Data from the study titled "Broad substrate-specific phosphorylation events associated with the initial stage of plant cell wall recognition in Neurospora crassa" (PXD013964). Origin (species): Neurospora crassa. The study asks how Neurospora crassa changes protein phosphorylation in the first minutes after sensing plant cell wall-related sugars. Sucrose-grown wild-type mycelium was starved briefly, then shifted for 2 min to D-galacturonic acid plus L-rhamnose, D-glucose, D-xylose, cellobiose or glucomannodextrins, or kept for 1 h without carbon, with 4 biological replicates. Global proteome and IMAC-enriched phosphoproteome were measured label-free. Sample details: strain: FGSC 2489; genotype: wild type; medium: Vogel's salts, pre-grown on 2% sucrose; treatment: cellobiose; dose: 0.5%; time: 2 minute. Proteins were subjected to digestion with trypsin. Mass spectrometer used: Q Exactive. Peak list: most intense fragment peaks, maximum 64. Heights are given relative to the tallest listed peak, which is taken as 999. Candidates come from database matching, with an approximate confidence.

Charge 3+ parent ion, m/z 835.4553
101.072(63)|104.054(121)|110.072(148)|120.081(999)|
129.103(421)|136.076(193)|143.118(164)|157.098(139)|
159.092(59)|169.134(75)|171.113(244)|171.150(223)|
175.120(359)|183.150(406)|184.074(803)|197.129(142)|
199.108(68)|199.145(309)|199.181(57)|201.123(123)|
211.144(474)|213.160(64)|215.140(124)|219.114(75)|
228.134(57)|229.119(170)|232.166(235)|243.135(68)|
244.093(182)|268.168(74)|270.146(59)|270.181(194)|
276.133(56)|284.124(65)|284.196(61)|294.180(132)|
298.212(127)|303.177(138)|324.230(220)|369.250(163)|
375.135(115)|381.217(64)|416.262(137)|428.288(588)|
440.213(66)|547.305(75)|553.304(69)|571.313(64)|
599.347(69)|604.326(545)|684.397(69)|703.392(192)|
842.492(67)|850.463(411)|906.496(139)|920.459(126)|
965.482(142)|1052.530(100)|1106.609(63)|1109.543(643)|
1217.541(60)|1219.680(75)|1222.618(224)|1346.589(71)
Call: GVIDSVLPTISSLLGSDFVGMIQR 99%
PTMs: none | Formula: C111H186N28O35S | Theoretical neutral mass: 2503.3356 Da | Intensity explained: 59% | Cleavages seen: 15 of 23 | Source protein: Conserved oligomeric Golgi complex subunit 4 (NCU11246, A7UW80) | Protein positions: 587-610
Annotation: 120.081 [imm. F], 1109.543 [y10+], 604.326 [y5+], 211.144 [int(LP)], 129.103 [a2+], 850.463 [y7+], 183.150 [int(LP-CO)], 175.120 [y1+], 171.113 [int(LG)], 1222.618 [y11+], 270.181 [b3+], 703.392 [y6+], 229.119 [int(ID)], 143.118 [int(LG-CO)], 197.129 [int(TI-H2O)], 965.482 [y8+], 157.098 [b2+], 303.177 [y2+], 416.262 [y3+], 215.140 [int(TI)], 201.123 [int(IS)], 104.054 [imm. M], 1052.530 [y9+], 547.305 [y4+], 553.304 [b6-H2O+], 684.397 [b7+], 199.108 [int(PT)], 213.160 [int(VI)], 571.313 [b6+], 101.072 [imm. Q], 284.196 [int(LLG)]